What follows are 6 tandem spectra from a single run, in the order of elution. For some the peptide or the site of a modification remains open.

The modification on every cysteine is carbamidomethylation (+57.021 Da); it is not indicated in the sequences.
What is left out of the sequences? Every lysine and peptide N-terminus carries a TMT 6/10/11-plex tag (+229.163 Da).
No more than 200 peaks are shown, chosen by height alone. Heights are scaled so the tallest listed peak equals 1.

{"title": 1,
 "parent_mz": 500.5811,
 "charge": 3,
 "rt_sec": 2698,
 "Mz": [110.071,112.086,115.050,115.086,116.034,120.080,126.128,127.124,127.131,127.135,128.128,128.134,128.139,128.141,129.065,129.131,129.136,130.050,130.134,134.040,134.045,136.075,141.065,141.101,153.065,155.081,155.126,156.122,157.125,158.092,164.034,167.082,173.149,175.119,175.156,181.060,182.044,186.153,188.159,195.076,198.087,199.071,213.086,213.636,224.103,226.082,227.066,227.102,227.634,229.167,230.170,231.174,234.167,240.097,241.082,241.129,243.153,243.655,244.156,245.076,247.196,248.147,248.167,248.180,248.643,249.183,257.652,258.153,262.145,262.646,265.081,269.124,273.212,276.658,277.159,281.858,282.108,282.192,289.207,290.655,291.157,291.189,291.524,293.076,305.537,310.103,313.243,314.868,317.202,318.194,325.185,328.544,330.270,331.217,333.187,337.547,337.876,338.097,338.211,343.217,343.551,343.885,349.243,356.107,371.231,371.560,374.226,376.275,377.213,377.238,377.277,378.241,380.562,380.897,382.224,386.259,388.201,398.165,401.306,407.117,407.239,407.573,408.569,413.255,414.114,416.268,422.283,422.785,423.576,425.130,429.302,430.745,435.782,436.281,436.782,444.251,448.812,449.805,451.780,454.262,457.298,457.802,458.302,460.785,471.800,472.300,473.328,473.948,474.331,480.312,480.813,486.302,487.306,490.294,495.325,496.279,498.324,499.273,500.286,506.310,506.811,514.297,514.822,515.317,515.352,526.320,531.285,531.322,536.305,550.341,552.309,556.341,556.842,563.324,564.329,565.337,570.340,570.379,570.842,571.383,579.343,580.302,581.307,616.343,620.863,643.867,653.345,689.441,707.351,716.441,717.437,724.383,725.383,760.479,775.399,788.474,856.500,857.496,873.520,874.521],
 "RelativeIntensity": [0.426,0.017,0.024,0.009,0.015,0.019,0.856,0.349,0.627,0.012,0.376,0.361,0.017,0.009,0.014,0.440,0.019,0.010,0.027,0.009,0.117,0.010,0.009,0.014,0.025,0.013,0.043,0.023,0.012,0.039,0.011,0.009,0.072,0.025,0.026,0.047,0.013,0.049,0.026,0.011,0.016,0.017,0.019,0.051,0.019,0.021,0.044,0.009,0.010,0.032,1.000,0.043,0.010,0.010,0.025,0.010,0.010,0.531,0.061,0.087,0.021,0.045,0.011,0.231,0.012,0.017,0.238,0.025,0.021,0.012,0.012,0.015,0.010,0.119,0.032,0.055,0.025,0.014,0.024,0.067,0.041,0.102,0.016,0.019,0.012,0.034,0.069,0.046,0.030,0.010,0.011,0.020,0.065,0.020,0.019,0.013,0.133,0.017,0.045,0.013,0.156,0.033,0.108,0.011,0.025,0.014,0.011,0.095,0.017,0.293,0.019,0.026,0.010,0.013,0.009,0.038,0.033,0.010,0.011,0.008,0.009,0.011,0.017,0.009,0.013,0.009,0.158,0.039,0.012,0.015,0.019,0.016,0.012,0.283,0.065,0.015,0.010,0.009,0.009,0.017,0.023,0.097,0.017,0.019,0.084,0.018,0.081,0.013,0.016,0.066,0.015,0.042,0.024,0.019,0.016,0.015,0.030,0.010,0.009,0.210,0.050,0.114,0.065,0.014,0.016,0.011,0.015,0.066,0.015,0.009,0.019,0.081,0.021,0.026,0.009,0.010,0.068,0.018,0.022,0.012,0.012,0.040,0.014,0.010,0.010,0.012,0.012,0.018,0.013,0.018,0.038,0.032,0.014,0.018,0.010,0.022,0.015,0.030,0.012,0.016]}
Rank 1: FHKAS(ph)QED
Estimated confidence: 99%
Formula: C57[13C]8H101N14[15N]2O22P; Monoisotopic mass: 1498.7223 Da; Precursor mass error: -0.6 ppm; Cleavages seen: 5 of 7
Identified fragments: 110.071 imm(H), 116.034 y1-18, 120.080 imm(F), 126.128 reporter, 127.124 reporter, 127.131 reporter, 127.135 reporter, 128.128 reporter, 128.134 reporter, 128.139 reporter, 128.141 reporter, 129.131 reporter, 129.136 reporter, 130.134 reporter, 134.045 y1, 230.170 cleaved tag, 231.174 cleaved tag M+1, 245.076 y2-18, 257.652 b2^2, 258.153 b2^2 M+1, 349.243 a1, 377.238 b1, 378.241 b1 M+1, 436.281 b3^2, 436.782 b3^2 M+1, 471.800 b4^2, 472.300 b4^2 M+1, 486.302 a2, 487.306 a2 M+1, 506.310 b5-98^2, 506.811 b5-98^2 M+1, 514.297 b2, 570.340 b6-98^2, 570.842 b6-98^2 M+1

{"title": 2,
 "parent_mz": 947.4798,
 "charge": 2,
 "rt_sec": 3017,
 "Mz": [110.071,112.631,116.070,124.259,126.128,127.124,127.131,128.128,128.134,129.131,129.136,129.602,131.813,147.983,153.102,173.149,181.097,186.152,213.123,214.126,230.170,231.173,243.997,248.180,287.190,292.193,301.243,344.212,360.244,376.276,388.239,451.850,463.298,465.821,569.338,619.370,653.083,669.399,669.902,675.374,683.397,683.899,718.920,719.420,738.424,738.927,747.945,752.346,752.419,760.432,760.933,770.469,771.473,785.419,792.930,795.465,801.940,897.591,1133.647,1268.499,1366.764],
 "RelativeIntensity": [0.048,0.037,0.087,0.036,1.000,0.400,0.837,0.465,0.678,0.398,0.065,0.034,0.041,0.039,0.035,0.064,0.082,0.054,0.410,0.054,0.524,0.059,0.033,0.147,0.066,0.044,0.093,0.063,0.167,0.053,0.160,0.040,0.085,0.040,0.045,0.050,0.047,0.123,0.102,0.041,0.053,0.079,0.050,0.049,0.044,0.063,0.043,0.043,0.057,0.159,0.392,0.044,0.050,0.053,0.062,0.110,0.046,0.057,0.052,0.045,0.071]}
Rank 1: GTPM(ox)KPNTQAT(ph)PP
Estimated confidence: 75%
Competing matches: GTPM(ox)KPNT(ph)QATPP, probability 10%
Identified fragments for the leading candidate: 116.070 y1, 126.128 reporter, 127.124 reporter, 127.131 reporter, 128.128 reporter, 128.134 reporter, 129.131 reporter, 129.136 reporter, 213.123 y2, 214.126 y2 M+1, 230.170 cleaved tag, 231.173 cleaved tag M+1, 287.190 b1, 360.244 a2, 388.239 b2

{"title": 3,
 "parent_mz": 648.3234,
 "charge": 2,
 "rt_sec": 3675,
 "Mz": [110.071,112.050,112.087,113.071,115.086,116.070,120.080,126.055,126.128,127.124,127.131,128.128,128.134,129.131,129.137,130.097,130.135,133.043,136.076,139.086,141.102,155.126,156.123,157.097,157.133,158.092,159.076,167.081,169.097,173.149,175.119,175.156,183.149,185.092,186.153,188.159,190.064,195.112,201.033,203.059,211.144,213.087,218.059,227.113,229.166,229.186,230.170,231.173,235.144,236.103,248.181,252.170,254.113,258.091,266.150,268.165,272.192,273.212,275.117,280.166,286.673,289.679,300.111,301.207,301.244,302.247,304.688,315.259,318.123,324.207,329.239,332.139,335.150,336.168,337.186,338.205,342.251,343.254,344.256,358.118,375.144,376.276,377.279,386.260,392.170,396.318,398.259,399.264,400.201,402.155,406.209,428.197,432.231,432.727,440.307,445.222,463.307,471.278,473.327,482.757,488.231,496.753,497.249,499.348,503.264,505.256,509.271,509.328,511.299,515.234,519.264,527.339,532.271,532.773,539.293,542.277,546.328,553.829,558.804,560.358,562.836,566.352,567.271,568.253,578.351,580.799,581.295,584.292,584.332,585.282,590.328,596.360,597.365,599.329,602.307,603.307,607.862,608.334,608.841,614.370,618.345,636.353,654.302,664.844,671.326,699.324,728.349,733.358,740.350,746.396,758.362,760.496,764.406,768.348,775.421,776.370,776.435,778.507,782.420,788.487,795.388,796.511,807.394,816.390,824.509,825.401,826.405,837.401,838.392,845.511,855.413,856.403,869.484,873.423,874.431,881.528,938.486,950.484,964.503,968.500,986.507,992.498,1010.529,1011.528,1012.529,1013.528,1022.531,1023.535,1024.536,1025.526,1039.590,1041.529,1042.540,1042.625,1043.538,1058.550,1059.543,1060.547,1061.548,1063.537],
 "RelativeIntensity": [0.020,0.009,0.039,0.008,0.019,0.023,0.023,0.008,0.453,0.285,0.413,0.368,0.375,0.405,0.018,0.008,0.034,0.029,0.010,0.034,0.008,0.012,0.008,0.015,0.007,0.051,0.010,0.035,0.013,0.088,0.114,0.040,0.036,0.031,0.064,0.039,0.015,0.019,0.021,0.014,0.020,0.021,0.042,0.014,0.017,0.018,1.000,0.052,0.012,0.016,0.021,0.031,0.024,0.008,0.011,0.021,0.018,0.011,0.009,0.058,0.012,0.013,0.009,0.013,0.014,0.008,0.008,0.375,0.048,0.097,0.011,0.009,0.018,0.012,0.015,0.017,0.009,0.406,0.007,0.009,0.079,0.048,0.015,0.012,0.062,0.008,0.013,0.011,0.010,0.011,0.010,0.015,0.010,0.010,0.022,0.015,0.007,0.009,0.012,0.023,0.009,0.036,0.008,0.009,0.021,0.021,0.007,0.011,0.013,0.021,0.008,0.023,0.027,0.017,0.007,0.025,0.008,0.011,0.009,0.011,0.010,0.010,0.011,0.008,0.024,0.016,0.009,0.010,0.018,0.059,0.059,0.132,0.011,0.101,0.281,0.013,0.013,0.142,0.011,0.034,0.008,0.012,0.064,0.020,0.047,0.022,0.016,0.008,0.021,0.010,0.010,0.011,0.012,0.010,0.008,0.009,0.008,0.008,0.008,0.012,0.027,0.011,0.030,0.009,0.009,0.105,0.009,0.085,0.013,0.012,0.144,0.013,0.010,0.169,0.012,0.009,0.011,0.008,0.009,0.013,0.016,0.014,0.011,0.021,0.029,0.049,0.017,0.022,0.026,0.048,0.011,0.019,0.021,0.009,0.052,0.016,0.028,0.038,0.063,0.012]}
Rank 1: LPSS(ph)PLGCR
Estimated confidence: 99%
Formula: C49[13C]4H92N14[15N]O18PS; Monoisotopic mass: 1294.6308 Da; Precursor mass error: +1.1 ppm; Cleavages seen: 8 of 8
Identified fragments: 112.087 imm(R-17), 126.128 reporter, 127.124 reporter, 127.131 reporter, 128.128 reporter, 128.134 reporter, 129.131 reporter, 129.137 reporter, 130.135 reporter, 133.043 imm(C(cam)), 158.092 y1-17, 175.119 y1, 230.170 cleaved tag, 231.173 cleaved tag M+1, 268.165 internal PLG, 315.259 a1, 318.123 y2-17, 335.150 y2, 336.168 y6-98^2, 343.254 b1, 344.256 b1 M+1, 375.144 y3-17, 392.170 y3, 428.197 internal PLGC, 440.307 b2, 488.231 y4-17, 499.348 a3, 505.256 y4, 509.328 b3-18, 527.339 b3, 585.282 y5-17, 596.360 b4-98, 597.365 b4-98 M+1, 599.329 precursor-98^2, 602.307 y5, 603.307 y5 M+1, 671.326 y6-98, 758.362 y7-98, 855.413 y8-98

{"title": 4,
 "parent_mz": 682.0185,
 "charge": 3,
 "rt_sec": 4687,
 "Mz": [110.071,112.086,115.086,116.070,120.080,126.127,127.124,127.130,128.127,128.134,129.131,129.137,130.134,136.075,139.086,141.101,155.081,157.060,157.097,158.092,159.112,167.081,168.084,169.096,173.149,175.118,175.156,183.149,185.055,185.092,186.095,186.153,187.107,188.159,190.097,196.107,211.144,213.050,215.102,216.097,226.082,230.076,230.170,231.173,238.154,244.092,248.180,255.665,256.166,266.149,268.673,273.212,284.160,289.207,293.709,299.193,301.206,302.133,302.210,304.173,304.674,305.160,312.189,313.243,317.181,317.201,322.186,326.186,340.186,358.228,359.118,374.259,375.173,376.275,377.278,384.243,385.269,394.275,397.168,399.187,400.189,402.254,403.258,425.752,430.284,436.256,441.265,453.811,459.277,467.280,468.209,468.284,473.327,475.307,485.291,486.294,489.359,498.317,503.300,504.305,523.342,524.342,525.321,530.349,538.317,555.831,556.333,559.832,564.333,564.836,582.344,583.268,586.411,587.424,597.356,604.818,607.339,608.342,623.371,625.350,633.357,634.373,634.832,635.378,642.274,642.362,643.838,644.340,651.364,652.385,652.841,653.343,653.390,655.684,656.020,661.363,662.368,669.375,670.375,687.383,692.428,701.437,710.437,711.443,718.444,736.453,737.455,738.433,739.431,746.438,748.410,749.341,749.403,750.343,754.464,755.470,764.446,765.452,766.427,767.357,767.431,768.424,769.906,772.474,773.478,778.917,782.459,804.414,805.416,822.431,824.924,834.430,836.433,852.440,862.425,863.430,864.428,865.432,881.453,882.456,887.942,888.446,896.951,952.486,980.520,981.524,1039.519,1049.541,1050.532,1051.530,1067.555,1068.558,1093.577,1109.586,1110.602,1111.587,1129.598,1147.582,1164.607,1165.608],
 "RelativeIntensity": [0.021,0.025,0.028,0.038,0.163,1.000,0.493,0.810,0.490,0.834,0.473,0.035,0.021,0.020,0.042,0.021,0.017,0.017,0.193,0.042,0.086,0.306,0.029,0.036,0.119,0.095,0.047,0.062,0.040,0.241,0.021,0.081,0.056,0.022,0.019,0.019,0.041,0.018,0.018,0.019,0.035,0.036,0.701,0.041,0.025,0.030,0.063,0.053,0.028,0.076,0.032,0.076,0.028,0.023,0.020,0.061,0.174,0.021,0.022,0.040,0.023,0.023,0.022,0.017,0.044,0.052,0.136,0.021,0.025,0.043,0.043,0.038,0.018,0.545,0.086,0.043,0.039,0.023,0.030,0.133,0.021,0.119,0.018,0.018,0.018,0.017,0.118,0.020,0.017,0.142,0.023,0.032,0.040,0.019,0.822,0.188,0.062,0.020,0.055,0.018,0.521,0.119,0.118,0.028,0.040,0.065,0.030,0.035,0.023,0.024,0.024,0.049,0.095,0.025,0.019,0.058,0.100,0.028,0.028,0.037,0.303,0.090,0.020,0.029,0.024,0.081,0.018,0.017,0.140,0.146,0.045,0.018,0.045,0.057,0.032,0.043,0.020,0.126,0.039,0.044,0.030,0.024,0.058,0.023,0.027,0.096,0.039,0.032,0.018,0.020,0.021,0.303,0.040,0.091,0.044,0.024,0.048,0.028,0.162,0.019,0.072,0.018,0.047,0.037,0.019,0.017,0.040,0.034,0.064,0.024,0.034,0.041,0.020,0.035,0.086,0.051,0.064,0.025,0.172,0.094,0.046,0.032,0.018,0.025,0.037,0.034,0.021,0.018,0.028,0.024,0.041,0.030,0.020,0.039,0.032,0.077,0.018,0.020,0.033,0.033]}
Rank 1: ATT(ph)PSLPSVDNEFK
Estimated confidence: 95%
Formula: C82[13C]8H145N18[15N]2O31P; Monoisotopic mass: 2043.0331 Da; Precursor mass error: +0.3 ppm; Cleavages seen: 12 of 13
Identified fragments: 120.080 imm(F), 126.127 reporter, 127.124 reporter, 127.130 reporter, 128.127 reporter, 128.134 reporter, 129.131 reporter, 129.137 reporter, 130.134 reporter, 157.097 internal PS-28, 159.112 internal SV-28, 167.081 internal PS-18, 168.084 internal PS-18 M+1, 169.096 internal SV-18, 183.149 internal LP-28, 185.092 internal PS, 186.095 internal PS M+1, 187.107 internal SV, 211.144 internal LP, 215.102 internal VD, 216.097 internal NE-28, 226.082 internal NE-18, 230.076 internal DN, 230.170 cleaved tag, 231.173 cleaved tag M+1, 244.092 internal NE, 266.149 internal PSV-18, 273.212 a1, 284.160 internal PSV, 301.206 b1, 302.133 internal SVD, 302.210 b1 M+1, 359.118 internal DNE, 374.259 a2, 376.275 y1, 377.278 y1 M+1, 384.243 b2-18, 399.187 internal PSVD, 400.189 internal PSVD M+1, 402.254 b2, 403.258 b2 M+1, 485.291 b3-98, 486.294 b3-98 M+1, 523.342 y2, 524.342 y2 M+1, 582.344 b4-98, 583.268 b3, 634.373 y3-18, 635.378 y3-18 M+1, 642.274 internal PSVDNE, 652.385 y3, 653.390 y3 M+1, 669.375 b5-98, 670.375 b5-98 M+1, 748.410 y4-18, 749.341 b5-18, 749.403 y4-17, 750.343 b5-18 M+1, 766.427 y4, 767.357 b5, 767.431 y4 M+1, 782.459 b6-98, 862.425 b6-18, 863.430 b6-18 M+1, 864.428 y5-17, 865.432 y5-17 M+1, 881.453 y5, 882.456 y5 M+1, 980.520 y6, 981.524 y6 M+1, 1049.541 y7-18, 1050.532 y7-17, 1051.530 y7-17 M+1, 1067.555 y7, 1068.558 y7 M+1, 1147.582 y8-17, 1164.607 y8, 1165.608 y8 M+1

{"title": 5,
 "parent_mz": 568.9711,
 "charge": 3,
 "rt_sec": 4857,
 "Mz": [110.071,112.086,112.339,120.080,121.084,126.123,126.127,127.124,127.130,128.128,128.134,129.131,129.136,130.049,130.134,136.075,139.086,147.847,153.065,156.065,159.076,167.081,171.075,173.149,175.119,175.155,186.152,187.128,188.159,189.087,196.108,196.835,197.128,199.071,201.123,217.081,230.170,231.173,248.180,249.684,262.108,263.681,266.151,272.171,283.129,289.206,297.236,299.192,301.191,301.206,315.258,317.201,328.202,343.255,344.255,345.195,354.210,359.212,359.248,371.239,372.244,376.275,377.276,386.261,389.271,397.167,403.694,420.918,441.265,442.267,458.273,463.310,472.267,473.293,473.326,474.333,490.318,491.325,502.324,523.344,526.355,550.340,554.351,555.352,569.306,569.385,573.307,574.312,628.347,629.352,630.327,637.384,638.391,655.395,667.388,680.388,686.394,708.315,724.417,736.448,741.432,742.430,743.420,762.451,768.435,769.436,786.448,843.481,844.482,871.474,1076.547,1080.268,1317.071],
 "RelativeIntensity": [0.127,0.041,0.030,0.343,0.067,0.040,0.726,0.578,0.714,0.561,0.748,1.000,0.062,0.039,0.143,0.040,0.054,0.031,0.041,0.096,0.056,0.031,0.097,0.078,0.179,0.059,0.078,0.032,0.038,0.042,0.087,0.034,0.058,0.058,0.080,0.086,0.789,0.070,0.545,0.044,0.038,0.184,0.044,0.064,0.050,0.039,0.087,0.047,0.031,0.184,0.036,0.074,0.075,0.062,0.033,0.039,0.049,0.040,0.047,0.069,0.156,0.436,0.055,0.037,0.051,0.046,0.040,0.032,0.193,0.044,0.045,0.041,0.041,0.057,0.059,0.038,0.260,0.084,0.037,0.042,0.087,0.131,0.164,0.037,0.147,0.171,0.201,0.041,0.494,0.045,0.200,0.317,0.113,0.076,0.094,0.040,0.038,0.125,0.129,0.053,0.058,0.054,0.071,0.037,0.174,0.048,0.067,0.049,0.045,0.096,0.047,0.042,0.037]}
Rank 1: AAS(ph)ITSEVFNK
Estimated confidence: 95%
Formula: C67[13C]8H124N15[15N]2O25P; Monoisotopic mass: 1703.8901 Da; Precursor mass error: +0.8 ppm; Cleavages seen: 6 of 10
Identified fragments: 120.080 imm(F), 121.084 imm(F) M+1, 126.123 reporter, 126.127 reporter, 127.124 reporter, 127.130 reporter, 128.128 reporter, 128.134 reporter, 129.131 reporter, 129.136 reporter, 130.134 reporter, 230.170 cleaved tag, 231.173 cleaved tag M+1, 301.206 b1, 359.248 y1-17, 372.244 b2, 376.275 y1, 377.276 y1 M+1, 441.265 b3-98, 442.267 b3-98 M+1, 473.293 y2-17, 490.318 y2, 491.325 y2 M+1, 554.351 b4-98, 555.352 b4-98 M+1, 637.384 y3, 638.391 y3 M+1, 655.395 b5-98, 736.448 y4, 871.474 b7-98

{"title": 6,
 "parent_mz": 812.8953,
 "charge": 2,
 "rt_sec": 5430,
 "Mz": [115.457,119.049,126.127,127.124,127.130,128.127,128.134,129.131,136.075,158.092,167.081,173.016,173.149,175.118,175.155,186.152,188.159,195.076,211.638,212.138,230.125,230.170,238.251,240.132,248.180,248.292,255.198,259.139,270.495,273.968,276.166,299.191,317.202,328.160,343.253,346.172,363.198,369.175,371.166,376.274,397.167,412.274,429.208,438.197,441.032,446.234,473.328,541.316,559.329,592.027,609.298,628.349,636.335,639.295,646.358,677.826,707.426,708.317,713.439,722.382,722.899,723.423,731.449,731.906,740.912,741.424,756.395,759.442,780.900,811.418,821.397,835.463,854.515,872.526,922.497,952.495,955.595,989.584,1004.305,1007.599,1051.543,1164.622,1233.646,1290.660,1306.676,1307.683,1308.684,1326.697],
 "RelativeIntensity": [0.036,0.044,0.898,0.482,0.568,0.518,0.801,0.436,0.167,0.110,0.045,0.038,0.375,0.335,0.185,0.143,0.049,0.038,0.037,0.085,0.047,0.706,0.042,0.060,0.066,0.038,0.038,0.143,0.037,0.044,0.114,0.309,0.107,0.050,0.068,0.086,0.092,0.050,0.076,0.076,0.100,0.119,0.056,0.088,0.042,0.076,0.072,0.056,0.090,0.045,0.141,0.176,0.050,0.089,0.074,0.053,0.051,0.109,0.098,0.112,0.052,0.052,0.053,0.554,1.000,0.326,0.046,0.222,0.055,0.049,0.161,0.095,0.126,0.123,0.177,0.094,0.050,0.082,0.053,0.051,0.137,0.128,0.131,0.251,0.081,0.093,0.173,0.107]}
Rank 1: S(ph)LESLIYM(ox)STR
Estimated confidence: 98%
Formula: C64[13C]4H115N15[15N]O25PS; Monoisotopic mass: 1623.7782 Da; Precursor mass error: -1.3 ppm; Cleavages seen: 6 of 10
Identified fragments: 126.127 reporter, 127.124 reporter, 127.130 reporter, 128.127 reporter, 128.134 reporter, 129.131 reporter, 136.075 imm(Y), 158.092 y1-17, 175.118 y1, 230.170 cleaved tag, 259.139 y2-17, 276.166 y2, 346.172 y3-17, 363.198 y3, 369.175 a1, 397.167 b1, 412.274 b2-98, 446.234 y4-64, 541.316 b3-98, 609.298 y5-64, 628.349 b4-98, 639.295 b3, 708.317 b4-18, 722.382 y6-64, 780.900 precursor-64^2, 821.397 b5-18, 835.463 y7-64, 854.515 b6-98, 922.497 y8-64, 952.495 b6, 1051.543 y9-64, 1164.622 b8-98

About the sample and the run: The sample is from Homo sapiens. Sample conditions: strain: HuCCT1; material: biliary tract cancer cells; extract: IMAC phosphopeptide enrichment. Peptides were produced with trypsin as the protease. Spectra from Q Exactive.